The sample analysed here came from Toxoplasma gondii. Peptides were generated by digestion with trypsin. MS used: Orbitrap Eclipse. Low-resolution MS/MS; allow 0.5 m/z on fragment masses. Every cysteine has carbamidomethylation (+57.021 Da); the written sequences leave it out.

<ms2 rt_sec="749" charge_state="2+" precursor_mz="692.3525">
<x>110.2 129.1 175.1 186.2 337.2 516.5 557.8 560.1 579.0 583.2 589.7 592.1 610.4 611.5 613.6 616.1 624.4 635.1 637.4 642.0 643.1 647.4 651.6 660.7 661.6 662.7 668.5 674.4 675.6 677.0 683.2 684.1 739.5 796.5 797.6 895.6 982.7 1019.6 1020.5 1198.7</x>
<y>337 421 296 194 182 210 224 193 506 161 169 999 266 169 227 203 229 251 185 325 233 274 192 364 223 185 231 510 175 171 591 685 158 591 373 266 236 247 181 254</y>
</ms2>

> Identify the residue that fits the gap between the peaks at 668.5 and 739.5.
The distance between the peaks is 71.0, which fits the residue mass of alanine (A), 71.0.

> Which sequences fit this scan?
1. GKSESVGAGEAVHR (secure)

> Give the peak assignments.
110.2 is imm H | 175.1 is y1 | 186.2 is b2 | 668.5 is y6 | 683.2 is parent-H2O++ | 739.5 is y7 | 796.5 is y8 | 797.6 is y8 M+1 | 895.6 is y9 | 982.7 is y10 | 1198.7 is y12